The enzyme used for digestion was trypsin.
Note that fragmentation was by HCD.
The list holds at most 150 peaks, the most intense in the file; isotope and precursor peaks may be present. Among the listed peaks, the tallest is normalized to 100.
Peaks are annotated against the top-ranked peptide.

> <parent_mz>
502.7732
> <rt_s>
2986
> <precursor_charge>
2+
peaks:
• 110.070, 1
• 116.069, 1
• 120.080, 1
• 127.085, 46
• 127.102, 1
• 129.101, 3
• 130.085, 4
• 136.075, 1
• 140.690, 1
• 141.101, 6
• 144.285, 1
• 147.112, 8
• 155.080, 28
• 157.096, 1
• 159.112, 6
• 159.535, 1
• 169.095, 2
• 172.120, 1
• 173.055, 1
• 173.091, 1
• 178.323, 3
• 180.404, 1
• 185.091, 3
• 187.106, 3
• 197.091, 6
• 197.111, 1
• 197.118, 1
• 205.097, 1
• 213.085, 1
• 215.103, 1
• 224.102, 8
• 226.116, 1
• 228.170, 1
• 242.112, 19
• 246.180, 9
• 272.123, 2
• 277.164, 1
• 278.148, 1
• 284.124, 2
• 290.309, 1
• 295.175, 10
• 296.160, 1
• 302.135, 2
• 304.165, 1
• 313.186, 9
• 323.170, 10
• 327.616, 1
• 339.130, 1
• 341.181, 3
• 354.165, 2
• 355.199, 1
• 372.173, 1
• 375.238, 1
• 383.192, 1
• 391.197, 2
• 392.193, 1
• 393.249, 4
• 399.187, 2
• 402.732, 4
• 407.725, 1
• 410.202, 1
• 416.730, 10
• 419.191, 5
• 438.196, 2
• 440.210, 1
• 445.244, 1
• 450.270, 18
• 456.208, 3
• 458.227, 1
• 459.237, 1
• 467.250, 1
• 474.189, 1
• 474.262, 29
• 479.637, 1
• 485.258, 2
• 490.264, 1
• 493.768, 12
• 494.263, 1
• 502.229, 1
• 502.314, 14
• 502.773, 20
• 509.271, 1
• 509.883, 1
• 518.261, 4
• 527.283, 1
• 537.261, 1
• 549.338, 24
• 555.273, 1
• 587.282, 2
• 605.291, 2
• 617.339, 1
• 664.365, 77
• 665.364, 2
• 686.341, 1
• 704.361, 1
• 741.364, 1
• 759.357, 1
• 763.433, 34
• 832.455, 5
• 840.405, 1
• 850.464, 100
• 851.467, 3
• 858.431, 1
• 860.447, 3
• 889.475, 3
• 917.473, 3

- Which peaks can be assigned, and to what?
  120.080: F immonium; 127.085: a2; 129.101: y1-H2O; 130.085: y1-NH3; 147.112: y1; 155.080: b2; 157.096: internal VG; 159.112: internal SV-CO; 169.095: internal SV-H2O; 185.091: internal PS; 187.106: internal SV; 205.097: internal GF; 215.103: internal VD; 224.102: b3-H2O; 228.170: y2-H2O; 242.112: b3; 246.180: y2; 272.123: internal DVG; 284.124: internal SVD-H2O; 302.135: internal SVD; 304.165: internal VGF; 313.186: a4; 323.170: b4-H2O; 341.181: b4; 375.238: y3-H2O; 393.249: y3; 399.187: internal PSVD; 416.730: y8-H2O++; 419.191: internal DVGF; 438.196: b5-H2O; 450.270: y4; 456.208: b5; 474.262: y9++; 493.768: precursor-H2O++; 494.263: precursor-NH3++; 502.773: precursor++; 527.283: a6; 537.261: b6-H2O; 549.338: y5; 555.273: b6; 664.365: y6; 665.364: y6 iso1; 763.433: y7; 832.455: y8-H2O; 850.464: y8; 851.467: y8 iso1; 858.431: b9

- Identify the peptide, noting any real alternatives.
  GPSVDVGFVK, probability 0.99

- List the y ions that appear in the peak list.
  y1, y2, y3, y4, y5, y6, y7, y8 and y9.

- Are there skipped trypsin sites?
  Zero.

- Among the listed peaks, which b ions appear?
  b2, b3, b4, b5, b6 and b9.

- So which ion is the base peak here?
  The signal at m/z 850.464 corresponds to y8, namely the last 8 residues (SVDVGFVK), charge 1+.